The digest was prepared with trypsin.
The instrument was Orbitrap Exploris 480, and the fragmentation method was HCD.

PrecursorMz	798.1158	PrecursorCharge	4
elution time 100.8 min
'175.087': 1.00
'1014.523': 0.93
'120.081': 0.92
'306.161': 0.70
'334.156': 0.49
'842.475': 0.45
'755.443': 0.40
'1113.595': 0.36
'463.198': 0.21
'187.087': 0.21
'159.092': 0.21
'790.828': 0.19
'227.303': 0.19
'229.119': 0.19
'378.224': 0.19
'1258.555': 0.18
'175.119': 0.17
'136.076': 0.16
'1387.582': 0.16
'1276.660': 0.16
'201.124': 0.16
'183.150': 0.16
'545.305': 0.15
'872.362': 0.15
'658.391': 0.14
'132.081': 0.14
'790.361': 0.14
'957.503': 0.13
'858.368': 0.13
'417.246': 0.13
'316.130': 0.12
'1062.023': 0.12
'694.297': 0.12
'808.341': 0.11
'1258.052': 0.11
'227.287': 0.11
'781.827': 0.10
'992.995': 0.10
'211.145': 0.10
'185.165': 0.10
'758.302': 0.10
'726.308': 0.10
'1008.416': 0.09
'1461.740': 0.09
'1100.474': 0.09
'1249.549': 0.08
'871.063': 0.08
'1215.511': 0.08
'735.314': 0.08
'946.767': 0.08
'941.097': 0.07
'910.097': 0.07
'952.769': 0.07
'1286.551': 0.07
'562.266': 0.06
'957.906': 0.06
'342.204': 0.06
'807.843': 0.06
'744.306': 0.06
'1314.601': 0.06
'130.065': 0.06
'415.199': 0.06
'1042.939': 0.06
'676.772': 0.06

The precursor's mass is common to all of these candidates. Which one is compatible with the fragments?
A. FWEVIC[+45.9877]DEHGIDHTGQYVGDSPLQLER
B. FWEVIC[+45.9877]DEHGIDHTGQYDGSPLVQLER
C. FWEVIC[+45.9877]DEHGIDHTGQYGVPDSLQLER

(A)
A count of matched b and y ions gives 19 for A, 13 for B and 15 for C.

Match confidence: 99%
Ions assigned:
F immonium	120.081
Y immonium	136.076
W immonium	159.092
y(1)	175.119
internal PL-CO	183.150
internal EV-CO	201.124
internal PL	211.145
internal EV	229.119
a(2)	306.161
internal WE	316.130
b(2)	334.156
internal EVI	342.204
y(6)++	378.224
internal WEV	415.199
y(3)	417.246
b(3)	463.198
y(4)	545.305
b(4)	562.266
y(5)	658.391
y(6)	755.443
y(7)	842.475
y(25)+++	952.769
y(8)	957.503
y(18)++	992.995
y(9)	1014.523
y(10)	1113.595
y(22)-NH3++	1249.549
y(22)++	1258.052
y(22)++ iso1	1258.555
y(11)	1276.660
y(23)++	1314.601
y(13)	1461.740